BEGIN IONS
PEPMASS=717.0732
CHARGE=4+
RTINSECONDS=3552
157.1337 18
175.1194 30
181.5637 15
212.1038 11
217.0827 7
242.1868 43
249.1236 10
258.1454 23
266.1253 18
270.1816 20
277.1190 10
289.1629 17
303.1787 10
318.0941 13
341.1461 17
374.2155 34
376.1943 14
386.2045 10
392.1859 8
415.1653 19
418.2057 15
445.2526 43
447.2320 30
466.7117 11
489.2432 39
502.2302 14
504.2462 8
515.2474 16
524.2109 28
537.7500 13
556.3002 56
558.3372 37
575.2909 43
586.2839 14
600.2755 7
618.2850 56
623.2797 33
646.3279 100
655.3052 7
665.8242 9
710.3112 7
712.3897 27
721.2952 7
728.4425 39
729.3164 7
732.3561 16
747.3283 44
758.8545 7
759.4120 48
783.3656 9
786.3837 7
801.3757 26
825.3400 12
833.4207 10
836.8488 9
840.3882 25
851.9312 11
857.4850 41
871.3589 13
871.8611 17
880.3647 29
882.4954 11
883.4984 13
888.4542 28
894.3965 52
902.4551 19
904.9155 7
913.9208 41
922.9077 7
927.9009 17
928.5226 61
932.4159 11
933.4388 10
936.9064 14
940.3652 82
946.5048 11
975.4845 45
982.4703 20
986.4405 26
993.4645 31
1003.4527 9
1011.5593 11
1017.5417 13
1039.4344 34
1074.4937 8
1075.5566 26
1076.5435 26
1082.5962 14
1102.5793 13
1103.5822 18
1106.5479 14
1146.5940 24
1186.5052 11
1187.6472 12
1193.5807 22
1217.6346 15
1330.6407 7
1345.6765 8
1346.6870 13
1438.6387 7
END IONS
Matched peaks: b8 = 940.3652 | y5 = 618.2850 | y7 = 894.3965 | y6 = 747.3283 | y15^2 = 913.9208 | y4 = 489.2432 | b9 = 1039.4344 | b5 = 623.2797 | y8 = 993.4645 | y1 = 175.1194 | b15^2 = 880.3647 | b4 = 524.2109 | b17^2 = 986.4405 | y14^2 = 840.3882 | y10 = 1193.5807 | b2 = 266.1253 | y2 = 289.1629 | b15-H2O^2 iso1 = 871.8611 | b16-H2O^2 = 927.9009 | y3 = 418.2057 | y9 = 1106.5479 | b16^2 = 936.9064 | b15-H2O^2 = 871.3589 | SDD internal = 318.0941 | b7 = 825.3400 | b10 = 1186.5052 | y11^2 = 665.8242 | b14^2 = 836.8488 | y6-H2O = 729.3164 | y5-H2O = 600.2755 | b6 = 710.3112 | y15-H2O^2 = 904.9155 | y11 = 1330.6407 | y13^2 = 758.8545
Call: HQEEVSDDVFYGEHSIVFEEAENR - 99%
Mods: none
Chemical formula: C124H177N33O46
Calculated mass: 2864.2525 Da
Precursor error: +3.9 ppm
Share of listed intensity explained: 37%
From protein: Ornithine carbamoyltransferase (ARG3, P05150)
Protein positions: 293-316
Species: Saccharomyces cerevisiae
Residues whose order the peaks leave open: H1-Q2, G12-E13

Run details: Taxonomy: Saccharomyces cerevisiae. The sample: material: cells; medium: medium lacking leucine and uracil. The proteins were cleaved with trypsin. Mass spectrometer: Orbitrap Eclipse. Fragmentation method: HCD.